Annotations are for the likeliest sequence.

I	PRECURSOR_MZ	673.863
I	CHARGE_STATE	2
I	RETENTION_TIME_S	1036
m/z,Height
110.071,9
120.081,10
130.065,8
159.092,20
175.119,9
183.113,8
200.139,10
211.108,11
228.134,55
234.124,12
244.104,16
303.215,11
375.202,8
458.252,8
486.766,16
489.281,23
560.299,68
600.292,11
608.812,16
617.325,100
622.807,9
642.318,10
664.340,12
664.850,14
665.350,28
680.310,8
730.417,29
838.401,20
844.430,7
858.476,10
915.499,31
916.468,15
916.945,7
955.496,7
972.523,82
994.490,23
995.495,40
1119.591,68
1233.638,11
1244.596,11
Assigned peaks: 303.215 = y2+, 489.281 = y4+, 617.325 = y5+, 730.417 = y6+, 858.476 = y7+, 915.499 = y8+, 458.252 = y8++, 972.523 = y9+, 486.766 = y9++, 1119.591 = y10+, 560.299 = y10++, 1233.638 = y11+, 228.134 = b2+, 375.202 = b3+, 955.496 = y9-NH3+, 608.812 = y11-NH3++, 211.108 = b2-NH3+, 200.139 = a2+, 664.850 = precursor-H2O++, 665.350 = precursor-NH3++, 120.081 = imm F
First choice: INFGGQIQGERK
Reliability: 99%
Modifications: none
Intensity explained: 71%
Bonds covered: 9 of 11
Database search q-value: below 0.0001
From protein: Beta-galactosidase (Amuc_1686, B2UM60)
Location: 476-487
Precursor neutral mass: 1345.711 Da

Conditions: The sample originates from Akkermansia muciniphila ATCC BAA-835. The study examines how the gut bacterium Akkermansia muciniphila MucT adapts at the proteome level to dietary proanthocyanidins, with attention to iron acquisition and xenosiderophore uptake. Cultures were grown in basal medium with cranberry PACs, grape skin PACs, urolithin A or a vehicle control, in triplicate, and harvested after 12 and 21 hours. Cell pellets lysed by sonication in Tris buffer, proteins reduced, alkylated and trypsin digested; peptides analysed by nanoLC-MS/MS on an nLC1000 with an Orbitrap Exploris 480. Experimental condition: strain: MucT (ATCC BAA-835); material: cells; medium: basal medium; treatment: vehicle control; time: 21 h. The digesting enzyme was trypsin. Measured on Orbitrap Exploris 480 (HCD).